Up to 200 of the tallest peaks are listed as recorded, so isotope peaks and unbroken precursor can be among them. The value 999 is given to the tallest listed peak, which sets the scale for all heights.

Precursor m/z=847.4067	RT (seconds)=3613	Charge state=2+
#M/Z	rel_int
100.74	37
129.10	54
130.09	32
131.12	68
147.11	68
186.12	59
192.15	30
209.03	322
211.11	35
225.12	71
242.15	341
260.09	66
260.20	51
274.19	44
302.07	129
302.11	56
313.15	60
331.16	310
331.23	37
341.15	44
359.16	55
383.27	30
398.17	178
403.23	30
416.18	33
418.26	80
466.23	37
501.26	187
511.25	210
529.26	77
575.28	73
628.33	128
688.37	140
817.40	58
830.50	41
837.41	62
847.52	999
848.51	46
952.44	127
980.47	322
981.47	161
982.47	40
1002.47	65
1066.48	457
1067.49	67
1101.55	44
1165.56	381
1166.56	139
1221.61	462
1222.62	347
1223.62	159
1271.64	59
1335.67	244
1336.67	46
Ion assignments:
* 147.11 = y1 +K
* 260.20 = y2 +L
* 331.23 = y3 +A
* 418.26 = y4 +S
* 837.41 = y8
* 952.44 = y9 +D
* 1066.48 = y10 +N
* 1165.56 = y11 +V
* 1335.67 = y13 +GL
* 260.09 = b3 +SN[Deamidated]G
* 359.16 = b4 +V
* 416.18 = b5 +G
* 529.26 = b6 +L
* 628.33 = b7 +V
* 129.10 = y1-H2O
* 130.09 = y1-NH3
* 1101.55 = y11-CH4SO
* 341.15 = b4-H2O
* 398.17 = b5-H2O
* 511.25 = b6-H2O
* 331.16 = a4
* 501.26 = a6
* 1067.49 = y10 M+1
* 1166.56 = y11 M+1
* 1336.67 = y13 M+1
Ranked matches:
1) SN[Deamidated]GVGLVNDNM[Oxidation]SASALK, 0.98
Chemical formula: C68H116N20O28S | Theoretical neutral mass: 1692.7989 Da | Error: -0.0 ppm | Backbone bonds with an ion: 11 of 16 | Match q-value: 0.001 | Protein match: BMP family ABC transporter substrate-binding protein (BSQ49_11380, A0A3Q8CY96) | Measured neutral mass: 1692.799 Da

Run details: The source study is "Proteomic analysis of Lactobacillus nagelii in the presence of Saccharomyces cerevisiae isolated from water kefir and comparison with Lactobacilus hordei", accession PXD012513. Conditions of this sample: organism: Liquorilactobacillus hordei; strain: TMW 1.1822; material: whole culture cells; treatment: none (single culture); time: 10 hour; medium: water kefir medium. Digested with trypsin. Acquisition details: instrument Q Exactive HF, fragmentation HCD.